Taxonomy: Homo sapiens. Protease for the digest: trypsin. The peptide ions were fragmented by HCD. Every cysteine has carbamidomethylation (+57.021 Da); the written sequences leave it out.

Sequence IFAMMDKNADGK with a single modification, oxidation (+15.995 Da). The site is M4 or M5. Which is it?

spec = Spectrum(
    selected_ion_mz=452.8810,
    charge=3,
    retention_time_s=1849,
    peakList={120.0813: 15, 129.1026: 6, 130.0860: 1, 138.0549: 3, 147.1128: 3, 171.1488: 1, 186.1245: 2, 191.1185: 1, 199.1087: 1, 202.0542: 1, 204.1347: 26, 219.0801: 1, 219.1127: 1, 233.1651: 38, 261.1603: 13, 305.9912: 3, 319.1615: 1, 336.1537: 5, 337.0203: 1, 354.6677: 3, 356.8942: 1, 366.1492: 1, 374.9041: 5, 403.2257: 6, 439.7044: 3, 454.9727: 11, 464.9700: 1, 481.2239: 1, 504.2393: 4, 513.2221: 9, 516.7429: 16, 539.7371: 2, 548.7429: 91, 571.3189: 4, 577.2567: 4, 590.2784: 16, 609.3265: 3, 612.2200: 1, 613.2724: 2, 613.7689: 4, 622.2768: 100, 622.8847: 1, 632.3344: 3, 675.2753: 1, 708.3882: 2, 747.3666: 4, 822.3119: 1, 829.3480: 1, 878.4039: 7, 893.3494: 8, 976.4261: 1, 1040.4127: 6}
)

Localized to M4: IFAM[Oxidation]MDKNADGK. What is seen for y8++ at 439.7044 and y8 at 878.4039 fits M4 and does not fit M5.

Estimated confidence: 99%
Fragment matches: 120.0813 F immonium, 129.1026 y1-H2O, 130.0860 y1-NH3, 147.1128 y1, 186.1245 y2-H2O, 191.1185 int. FA-CO, 204.1347 y2, 219.0801 int. AM[Oxidation], 219.1127 int. FA, 233.1651 a2, 261.1603 b2, 319.1615 y3, 366.1492 int. FAM[Oxidation], 439.7044 y8++, 481.2239 y9-CH4SO++, 504.2393 y5, 513.2221 y9++, 516.7429 y10-CH4SO++, 539.7371 y10-H2O++, 548.7429 y10++, 577.2567 b10++, 590.2784 y11-CH4SO++, 613.2724 y11-H2O++, 613.7689 y11-NH3++, 622.2768 y11++, 632.3344 y6, 747.3666 y7, 878.4039 y8